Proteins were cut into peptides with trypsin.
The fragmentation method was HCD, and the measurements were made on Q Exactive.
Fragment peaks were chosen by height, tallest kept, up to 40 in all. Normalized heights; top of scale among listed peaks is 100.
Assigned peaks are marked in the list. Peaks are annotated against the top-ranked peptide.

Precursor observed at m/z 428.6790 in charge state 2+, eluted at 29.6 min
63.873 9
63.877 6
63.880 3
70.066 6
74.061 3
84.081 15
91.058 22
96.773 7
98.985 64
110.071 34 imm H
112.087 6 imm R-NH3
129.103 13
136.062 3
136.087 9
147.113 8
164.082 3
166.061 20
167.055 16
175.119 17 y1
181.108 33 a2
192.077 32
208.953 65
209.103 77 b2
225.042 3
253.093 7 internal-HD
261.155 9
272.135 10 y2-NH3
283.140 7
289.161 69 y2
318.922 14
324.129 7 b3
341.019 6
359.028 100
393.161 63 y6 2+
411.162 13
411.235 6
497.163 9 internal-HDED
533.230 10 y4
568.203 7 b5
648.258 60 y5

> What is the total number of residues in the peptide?
7 residues.

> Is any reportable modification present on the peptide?
No, none.

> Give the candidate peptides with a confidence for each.
AHDEDNR
Match probability: 90%

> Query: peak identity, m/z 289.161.
Assignment for m/z 289.161: y2, i.e. the last 2 residues (NR), charge 1+.